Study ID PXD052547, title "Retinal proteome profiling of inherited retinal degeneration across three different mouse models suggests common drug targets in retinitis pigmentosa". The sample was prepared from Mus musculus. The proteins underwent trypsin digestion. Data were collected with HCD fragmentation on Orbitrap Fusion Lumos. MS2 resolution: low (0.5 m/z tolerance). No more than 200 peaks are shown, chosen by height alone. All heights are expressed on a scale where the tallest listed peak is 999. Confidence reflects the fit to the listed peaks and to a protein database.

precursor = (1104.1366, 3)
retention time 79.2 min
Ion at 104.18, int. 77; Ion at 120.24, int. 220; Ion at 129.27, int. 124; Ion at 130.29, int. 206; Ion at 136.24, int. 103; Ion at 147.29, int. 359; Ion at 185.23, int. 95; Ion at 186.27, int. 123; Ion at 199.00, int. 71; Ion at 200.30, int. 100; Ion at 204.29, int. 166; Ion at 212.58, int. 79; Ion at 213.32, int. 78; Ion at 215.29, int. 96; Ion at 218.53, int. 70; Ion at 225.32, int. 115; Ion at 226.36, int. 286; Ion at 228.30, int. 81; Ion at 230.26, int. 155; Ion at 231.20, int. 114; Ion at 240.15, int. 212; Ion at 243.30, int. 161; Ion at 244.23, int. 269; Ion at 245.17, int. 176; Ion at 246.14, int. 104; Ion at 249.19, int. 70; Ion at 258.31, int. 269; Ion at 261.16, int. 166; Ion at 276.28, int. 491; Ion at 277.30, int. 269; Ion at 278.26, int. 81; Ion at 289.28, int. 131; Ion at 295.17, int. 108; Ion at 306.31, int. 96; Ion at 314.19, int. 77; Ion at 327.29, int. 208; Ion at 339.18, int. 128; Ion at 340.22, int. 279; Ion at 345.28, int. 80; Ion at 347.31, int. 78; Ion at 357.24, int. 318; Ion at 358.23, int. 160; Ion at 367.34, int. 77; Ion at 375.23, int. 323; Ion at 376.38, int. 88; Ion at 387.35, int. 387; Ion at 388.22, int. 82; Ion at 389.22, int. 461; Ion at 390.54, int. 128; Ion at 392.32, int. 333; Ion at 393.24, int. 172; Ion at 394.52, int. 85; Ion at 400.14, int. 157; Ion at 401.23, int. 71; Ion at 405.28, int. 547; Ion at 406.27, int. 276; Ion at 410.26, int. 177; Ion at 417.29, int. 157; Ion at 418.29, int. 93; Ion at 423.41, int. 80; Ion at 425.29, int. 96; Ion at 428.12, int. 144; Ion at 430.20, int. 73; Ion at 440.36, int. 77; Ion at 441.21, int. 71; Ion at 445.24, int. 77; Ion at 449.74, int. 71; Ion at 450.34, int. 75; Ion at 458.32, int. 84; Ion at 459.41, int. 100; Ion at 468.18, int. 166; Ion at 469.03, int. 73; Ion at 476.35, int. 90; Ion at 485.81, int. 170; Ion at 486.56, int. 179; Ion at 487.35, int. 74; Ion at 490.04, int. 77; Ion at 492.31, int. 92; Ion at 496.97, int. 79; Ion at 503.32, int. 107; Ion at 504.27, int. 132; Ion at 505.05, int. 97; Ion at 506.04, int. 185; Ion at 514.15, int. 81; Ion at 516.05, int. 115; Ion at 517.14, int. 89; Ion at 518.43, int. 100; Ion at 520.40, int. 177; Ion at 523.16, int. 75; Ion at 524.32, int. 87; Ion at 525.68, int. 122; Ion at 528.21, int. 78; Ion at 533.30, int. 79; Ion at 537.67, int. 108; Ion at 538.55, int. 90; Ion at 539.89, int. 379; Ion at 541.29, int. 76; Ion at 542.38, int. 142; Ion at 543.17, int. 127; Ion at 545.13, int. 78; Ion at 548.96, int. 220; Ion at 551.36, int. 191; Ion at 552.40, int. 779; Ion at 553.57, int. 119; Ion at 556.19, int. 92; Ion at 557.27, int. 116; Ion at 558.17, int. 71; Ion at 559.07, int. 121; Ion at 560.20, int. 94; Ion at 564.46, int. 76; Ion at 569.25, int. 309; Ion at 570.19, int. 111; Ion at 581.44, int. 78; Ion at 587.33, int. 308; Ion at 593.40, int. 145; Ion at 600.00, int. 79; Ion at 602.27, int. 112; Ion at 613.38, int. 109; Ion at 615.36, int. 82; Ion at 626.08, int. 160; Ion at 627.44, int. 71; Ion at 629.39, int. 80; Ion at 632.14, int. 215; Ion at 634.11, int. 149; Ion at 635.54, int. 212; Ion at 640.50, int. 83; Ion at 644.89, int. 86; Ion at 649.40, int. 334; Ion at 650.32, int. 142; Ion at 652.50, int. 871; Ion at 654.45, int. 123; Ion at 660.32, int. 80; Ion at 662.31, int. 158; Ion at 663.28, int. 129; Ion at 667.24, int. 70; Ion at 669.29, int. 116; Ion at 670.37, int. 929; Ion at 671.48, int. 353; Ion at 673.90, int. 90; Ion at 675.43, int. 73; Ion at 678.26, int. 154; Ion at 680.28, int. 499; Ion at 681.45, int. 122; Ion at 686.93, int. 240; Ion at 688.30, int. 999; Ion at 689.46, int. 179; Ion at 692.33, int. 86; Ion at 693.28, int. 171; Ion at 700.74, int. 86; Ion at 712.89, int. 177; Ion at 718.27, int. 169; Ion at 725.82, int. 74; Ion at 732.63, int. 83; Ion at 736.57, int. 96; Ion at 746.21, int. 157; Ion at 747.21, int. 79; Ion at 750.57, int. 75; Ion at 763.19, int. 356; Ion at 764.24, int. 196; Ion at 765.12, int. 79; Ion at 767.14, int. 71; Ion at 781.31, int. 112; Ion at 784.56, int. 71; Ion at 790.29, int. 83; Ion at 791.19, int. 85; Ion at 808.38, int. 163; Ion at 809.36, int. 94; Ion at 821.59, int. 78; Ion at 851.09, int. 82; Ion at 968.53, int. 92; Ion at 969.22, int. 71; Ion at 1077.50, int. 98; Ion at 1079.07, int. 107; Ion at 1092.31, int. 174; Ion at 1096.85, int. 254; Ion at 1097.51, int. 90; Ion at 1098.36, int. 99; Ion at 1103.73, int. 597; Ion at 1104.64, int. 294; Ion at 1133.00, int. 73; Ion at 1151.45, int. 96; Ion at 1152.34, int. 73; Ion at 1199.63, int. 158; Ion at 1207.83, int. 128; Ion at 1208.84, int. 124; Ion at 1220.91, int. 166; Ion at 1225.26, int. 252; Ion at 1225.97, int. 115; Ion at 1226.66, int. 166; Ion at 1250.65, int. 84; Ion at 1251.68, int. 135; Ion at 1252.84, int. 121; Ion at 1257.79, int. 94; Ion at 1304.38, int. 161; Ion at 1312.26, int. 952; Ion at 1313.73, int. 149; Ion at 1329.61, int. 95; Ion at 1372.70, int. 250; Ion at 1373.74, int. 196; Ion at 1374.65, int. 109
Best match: ELDQTTPQYMEN[Deamidated]MEQVFEQC[Carbamidomethyl]QQFEEK
Match probability: 25%
Not ruled out: ELDQTTPQYMENMEQVFEQC[Carbamidomethyl]QQFEEK selected as M+1 25%; ELDQTTPQYMENMEQ[Deamidated]VFEQC[Carbamidomethyl]QQFEEK 20%; ELDQTTPQ[Deamidated]YMENMEQVFEQC[Carbamidomethyl]QQFEEK 15%
Taxon: Mus musculus; Precursor neutral mass: 3309.388 Da
Peak assignments under the best match:
m/z 104.18: immonium M
m/z 120.24: immonium F
m/z 136.24: immonium Y
m/z 147.29: y1
m/z 243.30: b2
m/z 276.28: y2
m/z 405.28: y3
m/z 552.40: y4
m/z 553.57: y4+i
m/z 569.25: b5-H2O
m/z 570.19: b5-H2O+i
m/z 587.33: b5
m/z 670.37: b6-H2O
m/z 671.48: b6-H2O+i
m/z 680.28: y5
m/z 681.45: y5+i
m/z 688.30: b6
m/z 689.46: b6+i
m/z 808.38: y6
m/z 809.36: y6+i
m/z 968.53: y7
m/z 1199.63: y18²⁺
m/z 1312.26: y20²⁺
m/z 1372.70: y10
m/z 1373.74: y10+i